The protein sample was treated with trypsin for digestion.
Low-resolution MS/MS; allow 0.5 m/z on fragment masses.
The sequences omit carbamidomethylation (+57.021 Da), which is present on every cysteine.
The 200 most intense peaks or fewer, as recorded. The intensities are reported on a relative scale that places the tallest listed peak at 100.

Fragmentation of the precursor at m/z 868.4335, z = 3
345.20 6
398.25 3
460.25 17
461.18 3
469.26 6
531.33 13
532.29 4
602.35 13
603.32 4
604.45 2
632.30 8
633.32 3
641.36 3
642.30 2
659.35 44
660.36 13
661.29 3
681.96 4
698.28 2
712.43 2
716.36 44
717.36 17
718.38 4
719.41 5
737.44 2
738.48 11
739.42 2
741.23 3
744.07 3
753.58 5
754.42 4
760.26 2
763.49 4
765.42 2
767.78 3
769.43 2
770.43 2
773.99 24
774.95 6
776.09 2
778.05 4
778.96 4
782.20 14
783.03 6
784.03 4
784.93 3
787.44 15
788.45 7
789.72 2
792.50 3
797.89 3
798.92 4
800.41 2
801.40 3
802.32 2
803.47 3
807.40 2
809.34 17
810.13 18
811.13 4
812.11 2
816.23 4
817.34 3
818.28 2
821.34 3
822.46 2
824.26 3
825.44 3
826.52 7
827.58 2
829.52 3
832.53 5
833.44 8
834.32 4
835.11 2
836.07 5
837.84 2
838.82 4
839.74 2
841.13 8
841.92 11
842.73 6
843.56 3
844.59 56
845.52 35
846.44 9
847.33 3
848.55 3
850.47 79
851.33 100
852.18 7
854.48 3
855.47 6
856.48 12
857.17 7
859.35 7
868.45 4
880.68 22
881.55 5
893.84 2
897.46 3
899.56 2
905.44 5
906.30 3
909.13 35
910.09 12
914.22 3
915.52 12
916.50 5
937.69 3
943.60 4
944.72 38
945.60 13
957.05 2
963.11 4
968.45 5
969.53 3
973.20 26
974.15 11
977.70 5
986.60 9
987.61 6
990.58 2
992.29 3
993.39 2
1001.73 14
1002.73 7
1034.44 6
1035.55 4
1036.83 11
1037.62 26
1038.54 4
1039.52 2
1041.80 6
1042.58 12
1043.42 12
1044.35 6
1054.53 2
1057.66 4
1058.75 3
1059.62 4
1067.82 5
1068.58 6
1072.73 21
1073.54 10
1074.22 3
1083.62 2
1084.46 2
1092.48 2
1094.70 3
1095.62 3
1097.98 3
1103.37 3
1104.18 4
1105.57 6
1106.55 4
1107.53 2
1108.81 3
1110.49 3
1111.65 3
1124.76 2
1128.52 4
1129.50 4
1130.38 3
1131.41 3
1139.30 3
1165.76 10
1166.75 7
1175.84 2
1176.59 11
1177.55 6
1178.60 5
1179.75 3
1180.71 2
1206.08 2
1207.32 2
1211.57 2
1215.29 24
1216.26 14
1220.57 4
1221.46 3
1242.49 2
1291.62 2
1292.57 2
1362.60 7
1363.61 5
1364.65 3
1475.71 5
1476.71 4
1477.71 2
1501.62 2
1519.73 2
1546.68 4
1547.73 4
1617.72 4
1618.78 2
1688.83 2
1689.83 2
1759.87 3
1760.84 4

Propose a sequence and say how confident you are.
ALAAAAYSDAEAAWLAAAAGAGGAADAVR
Match confidence: confident, 99%
Competing matches: n/a

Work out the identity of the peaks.
345.20 → y3
398.25 → b5
460.25 → y4
461.18 → y4 iso1
469.26 → b6
531.33 → y5
532.29 → y5 iso1
602.35 → y6
603.32 → y6 iso1
632.30 → b7
633.32 → b7 iso1
659.35 → y7
660.36 → y7 iso1
716.36 → y8
717.36 → y8 iso1
719.41 → b8
738.48 → b15^2
769.43 → y9-H2O
773.99 → b16^2
787.44 → y9
788.45 → y9 iso1
809.34 → b17^2
844.59 → y10
845.52 → y10 iso1
880.68 → b19^2
905.44 → b10
906.30 → b10 iso1
909.13 → b20^2
915.52 → y11
916.50 → y11 iso1
944.72 → b21^2
973.20 → b22^2
986.60 → y12 or y22^2
1001.73 → b23^2
1034.44 → b11
1035.55 → b11 iso1
1057.66 → y13
1058.75 → y13 iso1
1072.73 → b25^2
1105.57 → b12
1106.55 → b12 iso1
1128.52 → y14
1165.76 → b27^2 or y26-H2O^2
1176.59 → b13
1177.55 → b13 iso1
1215.29 → b28^2
1362.60 → b14
1363.61 → b14 iso1
1475.71 → b15
1476.71 → b15 iso1
1617.72 → b17
1618.78 → b17 iso1
1688.83 → b18
1689.83 → b18 iso1
1759.87 → b19
1760.84 → b19 iso1

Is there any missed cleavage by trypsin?
No site was missed.

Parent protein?
Uncharacterized protein (CHLRE_03g148300v5, A0A2K3DVI2), residues 440 to 468.

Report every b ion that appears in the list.
b5, b6, b7, b8, b10, b11, b12, b13, b14, b15, b16, b17, b18, b19, b20, b21, b22, b23, b25 and b28.